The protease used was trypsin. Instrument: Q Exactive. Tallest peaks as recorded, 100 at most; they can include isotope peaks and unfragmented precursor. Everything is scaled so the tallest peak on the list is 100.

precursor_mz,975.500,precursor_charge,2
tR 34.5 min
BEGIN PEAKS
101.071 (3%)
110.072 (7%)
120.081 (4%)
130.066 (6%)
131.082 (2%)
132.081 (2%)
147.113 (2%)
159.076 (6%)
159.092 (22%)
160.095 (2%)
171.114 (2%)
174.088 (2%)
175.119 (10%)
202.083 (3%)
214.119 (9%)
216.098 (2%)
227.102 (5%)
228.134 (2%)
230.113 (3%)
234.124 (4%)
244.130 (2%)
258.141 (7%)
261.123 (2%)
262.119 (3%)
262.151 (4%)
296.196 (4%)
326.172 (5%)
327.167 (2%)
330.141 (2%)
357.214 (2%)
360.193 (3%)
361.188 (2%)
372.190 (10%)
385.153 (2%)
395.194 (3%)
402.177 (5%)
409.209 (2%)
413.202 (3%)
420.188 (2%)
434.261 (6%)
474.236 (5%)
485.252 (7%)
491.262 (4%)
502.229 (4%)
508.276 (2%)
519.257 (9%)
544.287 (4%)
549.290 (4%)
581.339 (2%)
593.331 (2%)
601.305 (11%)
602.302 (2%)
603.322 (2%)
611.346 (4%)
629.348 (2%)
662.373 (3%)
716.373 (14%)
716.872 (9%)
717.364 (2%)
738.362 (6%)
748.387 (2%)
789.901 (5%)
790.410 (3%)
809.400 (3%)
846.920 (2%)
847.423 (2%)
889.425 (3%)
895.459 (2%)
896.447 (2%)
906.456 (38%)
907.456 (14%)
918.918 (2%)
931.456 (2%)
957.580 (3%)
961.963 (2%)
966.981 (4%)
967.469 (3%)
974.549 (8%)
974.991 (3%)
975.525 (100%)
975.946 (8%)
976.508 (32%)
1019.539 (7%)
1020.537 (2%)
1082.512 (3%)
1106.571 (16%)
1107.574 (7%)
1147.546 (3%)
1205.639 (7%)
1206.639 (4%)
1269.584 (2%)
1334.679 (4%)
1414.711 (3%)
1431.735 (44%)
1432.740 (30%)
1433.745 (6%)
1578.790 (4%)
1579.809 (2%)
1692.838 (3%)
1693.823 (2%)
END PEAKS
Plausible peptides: {"SAVNFPEVSLPAHGPNASR": 0.99}
Molecular formula: C85H132N26O27
Neutral mass: 1948.985 Da
Cleavage: one end was not made by the enzyme
Residues whose order the peaks leave open: S1-A2, P15-A17
Ion assignments:
110.072 → imm H
120.081 → imm F
131.082 → a2
159.076 → b2
171.114 → AV internal
175.119 → y1
214.119 → VN internal
227.102 → PE internal
234.124 → NF-CO internal
258.141 → b3
262.119 → NF internal
262.151 → y2
326.172 → PEV internal
361.188 → VNF internal
372.190 → b4
413.202 → PEVS internal
491.262 → a5
502.229 → b5-NH3
519.257 → b5
544.287 → y5
601.305 → y6
603.322 → y12++
716.373 → y14++
716.872 → y14++ isotope
738.362 → y7
789.901 → y15++
809.400 → y8
846.920 → y16++
847.423 → y16++ isotope
889.425 → y9-NH3
906.456 → y9
907.456 → y9 isotope
931.456 → b9
966.981 → parent-NH3++
1019.539 → y10
1020.537 → y10 isotope
1106.571 → y11
1107.574 → y11 isotope
1205.639 → y12
1206.639 → y12 isotope
1334.679 → y13
1414.711 → y14-NH3
1431.735 → y14
1432.740 → y14 isotope
1433.745 → y14 2nd isotope
1578.790 → y15
1692.838 → y16